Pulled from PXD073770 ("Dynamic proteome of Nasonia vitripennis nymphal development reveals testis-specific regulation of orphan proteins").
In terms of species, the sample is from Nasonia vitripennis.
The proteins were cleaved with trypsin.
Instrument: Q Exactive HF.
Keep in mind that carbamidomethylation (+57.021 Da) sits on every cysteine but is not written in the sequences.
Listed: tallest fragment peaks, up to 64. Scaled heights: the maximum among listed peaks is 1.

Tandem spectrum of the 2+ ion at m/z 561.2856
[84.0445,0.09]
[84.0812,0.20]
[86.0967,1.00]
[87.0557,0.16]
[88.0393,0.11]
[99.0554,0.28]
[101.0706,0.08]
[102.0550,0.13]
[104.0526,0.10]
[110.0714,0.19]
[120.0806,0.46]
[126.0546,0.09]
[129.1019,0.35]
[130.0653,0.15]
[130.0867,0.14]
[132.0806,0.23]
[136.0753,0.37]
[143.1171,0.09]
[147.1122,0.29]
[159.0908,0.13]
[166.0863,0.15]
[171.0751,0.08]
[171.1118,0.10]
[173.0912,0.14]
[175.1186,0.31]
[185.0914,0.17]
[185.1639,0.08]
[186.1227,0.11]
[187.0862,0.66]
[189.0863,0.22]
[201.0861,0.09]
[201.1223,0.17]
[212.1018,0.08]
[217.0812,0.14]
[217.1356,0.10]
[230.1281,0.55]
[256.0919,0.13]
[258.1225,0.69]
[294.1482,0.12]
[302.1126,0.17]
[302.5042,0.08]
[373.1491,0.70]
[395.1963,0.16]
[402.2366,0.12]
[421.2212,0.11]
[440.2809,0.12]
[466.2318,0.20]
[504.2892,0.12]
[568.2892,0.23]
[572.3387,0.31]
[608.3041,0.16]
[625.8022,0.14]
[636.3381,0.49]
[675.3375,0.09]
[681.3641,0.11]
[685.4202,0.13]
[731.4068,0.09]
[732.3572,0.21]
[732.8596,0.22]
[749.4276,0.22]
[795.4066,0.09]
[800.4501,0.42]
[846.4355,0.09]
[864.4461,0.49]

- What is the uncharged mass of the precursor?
  It comes to 1120.557 Da, via (m/z − 1.00728) × 2.

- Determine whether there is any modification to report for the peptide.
  Yes. Present: oxidation on M9.

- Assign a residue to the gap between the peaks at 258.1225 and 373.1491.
  The spacing comes out at 115.0266. That corresponds to aspartate (D), residue mass 115.0269.

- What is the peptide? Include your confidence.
    AWDIGIATM(+15.99)K, 99%

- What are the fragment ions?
  84.0812 is imm(K-NH3) | 86.0967 is imm(L/I) | 88.0393 is imm(D) | 104.0526 is imm(M) | 129.1019 is y1-H2O | 130.0867 is y1-NH3 | 147.1122 is y1 | 159.0908 is imm(W) | 230.1281 is a2 | 258.1225 is b2 | 294.1482 is y2 | 373.1491 is b3 | 395.1963 is y3 | 402.2366 is y4-CH4SO | 466.2318 is y4 | 572.3387 is y6-CH4SO | 636.3381 is y6 | 685.4202 is y7-CH4SO | 731.4068 is y7-H2O | 749.4276 is y7 | 800.4501 is y8-CH4SO | 846.4355 is y8-H2O | 864.4461 is y8

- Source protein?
  peptidylprolyl isomerase (A0A7M7Q270), residues 69 to 78; the same sequence is also encoded elsewhere (other genes: 1).

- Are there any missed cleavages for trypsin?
  Count: 0.

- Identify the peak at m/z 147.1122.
  Peak m/z 147.1122 -> y1: the last residue (K), charge 1+.